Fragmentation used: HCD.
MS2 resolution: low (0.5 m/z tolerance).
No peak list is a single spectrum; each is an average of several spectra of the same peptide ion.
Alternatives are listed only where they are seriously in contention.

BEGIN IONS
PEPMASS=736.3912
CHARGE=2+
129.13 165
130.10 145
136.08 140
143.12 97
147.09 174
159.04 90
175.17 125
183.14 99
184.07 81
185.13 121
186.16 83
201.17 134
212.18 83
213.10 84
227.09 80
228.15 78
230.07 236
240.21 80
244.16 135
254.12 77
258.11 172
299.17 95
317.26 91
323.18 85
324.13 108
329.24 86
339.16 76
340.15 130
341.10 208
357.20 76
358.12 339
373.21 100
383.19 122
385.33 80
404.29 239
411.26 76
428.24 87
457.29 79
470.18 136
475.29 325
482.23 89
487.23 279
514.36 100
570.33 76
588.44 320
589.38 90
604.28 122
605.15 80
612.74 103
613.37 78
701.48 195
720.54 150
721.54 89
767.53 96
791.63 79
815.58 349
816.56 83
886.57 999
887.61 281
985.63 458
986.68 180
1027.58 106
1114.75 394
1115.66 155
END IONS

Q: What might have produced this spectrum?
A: NDQEVANILASGIK
Match confidence: high, 99%

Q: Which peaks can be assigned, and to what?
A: y1-H2O (129.13) | y1 (147.09) | b2-H2O (212.18) | b2-NH3 (213.10) | b2 (230.07) | y3-H2O (299.17) | y3 (317.26) | b3-H2O (340.15) | b3-NH3 (341.10) | b3 (358.12) | y4 (404.29) | y5-H2O (457.29) | b4-NH3 (470.18) | y5 (475.29) | b4 (487.23) | y6-H2O (570.33) | y6 (588.44) | y6 isotope (589.38) | y7 (701.48) | y8 (815.58) | y8 isotope (816.56) | y9 (886.57) | y9 isotope (887.61) | y10 (985.63) | y10 isotope (986.68) | y11 (1114.75) | y11 isotope (1115.66)

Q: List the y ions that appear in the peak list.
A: y1, y3, y4, y5, y6, y7, y8, y9, y10 and y11.

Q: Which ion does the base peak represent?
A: For m/z 886.57, the assignment is y9: the last 9 residues (ANILASGIK), charge 1+.